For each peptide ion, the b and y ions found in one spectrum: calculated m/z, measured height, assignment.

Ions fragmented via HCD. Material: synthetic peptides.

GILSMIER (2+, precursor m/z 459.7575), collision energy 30
171.113 = 267 (b2), 175.119 = 160 (y1), 274.647 = 6 (y4^2), 284.197 = 50 (b3)
304.162 = 51 (y2), 371.229 = 12 (b4), 374.705 = 21 (y6^2), 417.246 = 164 (y3)
548.286 = 338 (y4), 635.318 = 999 (y5), 748.402 = 766 (y6)

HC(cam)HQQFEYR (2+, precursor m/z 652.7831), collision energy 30
175.119 = 143 (y1), 298.097 = 999 (b2), 338.182 = 469 (y2), 504.238 = 104 (y7^2)
584.254 = 318 (y8^2), 742.352 = 94 (y5), 870.410 = 395 (y6), 967.384 = 97 (b7)
1007.469 = 939 (y7), 1167.500 = 127 (y8)

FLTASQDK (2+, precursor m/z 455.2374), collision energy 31
147.113 = 45 (y1), 261.160 = 170 (b2), 262.140 = 123 (y2), 325.161 = 7 (y6^2)
362.207 = 20 (b3), 390.198 = 57 (y3), 477.230 = 278 (y4), 548.267 = 207 (y5)
649.315 = 999 (y6), 762.399 = 137 (y7)

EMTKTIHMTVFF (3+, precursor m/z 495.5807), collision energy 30
166.086 = 999 (y1), 261.090 = 85 (b2), 313.155 = 131 (y2), 362.138 = 15 (b3)
421.215 = 165 (b7^2), 486.736 = 99 (b8^2), 490.233 = 10 (b4), 513.271 = 14 (y4)
537.260 = 269 (b9^2), 586.794 = 59 (b10^2), 660.328 = 12 (b11^2), 704.365 = 16 (b6)
841.424 = 73 (b7), 972.464 = 18 (b8), 1073.512 = 12 (b9), 1172.580 = 19 (b10)

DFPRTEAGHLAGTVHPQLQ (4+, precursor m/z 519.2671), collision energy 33
147.076 = 999 (y1), 260.160 = 98 (y2), 263.103 = 55 (b2), 485.272 = 76 (y4)
506.236 = 414 (b9^2), 530.599 = 146 (b15^3), 562.778 = 187 (b10^2), 562.950 = 48 (b16^3)
598.296 = 129 (b11^2), 604.655 = 62 (y17^3), 605.636 = 514 (b17^3), 629.339 = 44 (y12^2)
643.331 = 186 (b18^3), 664.857 = 127 (y13^2), 677.331 = 155 (b13^2), 726.865 = 99 (b14^2)
795.395 = 227 (b15^2), 874.405 = 142 (b8)

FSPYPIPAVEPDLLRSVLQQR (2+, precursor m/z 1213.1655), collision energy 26
175.119 = 243 (y1), 431.236 = 57 (y3), 495.224 = 95 (b4), 662.888 = 393 (y11^2)
705.361 = 249 (b6), 730.421 = 105 (y6), 776.944 = 57 (y13^2), 860.989 = 310 (y15^2)
966.057 = 422 (y17^2), 972.519 = 125 (b9), 1096.115 = 602 (y19^2), 1101.562 = 327 (b10)
1112.690 = 999 (y9), 1313.641 = 455 (b12), 1324.770 = 525 (y11), 1695.911 = 84 (b15)
1720.970 = 79 (y15)

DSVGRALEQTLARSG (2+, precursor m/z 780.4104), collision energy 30
163.071 = 14 (y2), 203.066 = 19 (b2), 319.172 = 25 (y3), 390.210 = 40 (y4)
515.257 = 35 (b5), 529.267 = 32 (b10^2), 699.378 = 171 (b7), 722.897 = 999 (y14^2)
732.400 = 100 (y7), 742.894 = 41 (b14^2), 828.421 = 95 (b8), 861.442 = 64 (y8)
974.527 = 43 (y9), 1045.564 = 102 (y10), 1057.527 = 32 (b10), 1170.611 = 36 (b11)
1241.648 = 70 (b12)